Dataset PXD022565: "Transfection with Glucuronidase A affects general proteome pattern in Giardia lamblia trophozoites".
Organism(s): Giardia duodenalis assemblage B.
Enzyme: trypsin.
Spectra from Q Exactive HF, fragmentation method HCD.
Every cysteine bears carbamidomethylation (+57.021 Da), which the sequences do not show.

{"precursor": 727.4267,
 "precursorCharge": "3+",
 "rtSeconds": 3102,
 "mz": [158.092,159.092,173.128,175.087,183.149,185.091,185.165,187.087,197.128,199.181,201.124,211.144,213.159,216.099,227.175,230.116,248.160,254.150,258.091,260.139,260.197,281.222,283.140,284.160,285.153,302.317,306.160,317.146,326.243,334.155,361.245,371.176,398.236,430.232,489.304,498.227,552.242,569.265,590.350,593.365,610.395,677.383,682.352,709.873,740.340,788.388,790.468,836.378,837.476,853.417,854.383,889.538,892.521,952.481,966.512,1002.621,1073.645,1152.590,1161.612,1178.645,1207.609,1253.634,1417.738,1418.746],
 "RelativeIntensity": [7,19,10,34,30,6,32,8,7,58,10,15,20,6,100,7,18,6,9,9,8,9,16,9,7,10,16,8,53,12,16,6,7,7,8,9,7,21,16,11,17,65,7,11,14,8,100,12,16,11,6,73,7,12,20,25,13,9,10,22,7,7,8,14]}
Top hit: ILVIGNPANTNALVLSTQLTK
Confidence in the match: 99%
Other candidates: -
Chemical formula: C97H170N26O30 | Precursor error: +0.3 ppm | Share of listed intensity explained: 66% | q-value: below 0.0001 | Residues whose order the peaks leave open: I4-N6, P7-N9, T10-N11, T20-K21
Fragment matches:
- y2, 248.160
- y3, 361.245
- y4, 489.304
- y5, 590.350
- y6, 677.383
- y7, 790.468
- y8, 889.538
- y9, 1002.621
- y10, 1073.645
- b2, 227.175
- b3, 326.243
- b6, 610.395
- b9, 892.521
- b12, 1178.645
- b6-NH3, 593.365
- b12-NH3, 1161.612
- a2, 199.181
- LS-CO internal, 173.128
- LV-CO internal, 185.165
- LS internal, 201.124
- LV internal, 213.159
- NT internal, 216.099
- TQ internal, 230.116
- NPA internal, 283.140
- IGN internal, 285.153
- STQ internal, 317.146
- LSTQ internal, 430.232
- PANTN internal, 498.227
- PANTNA internal, 569.265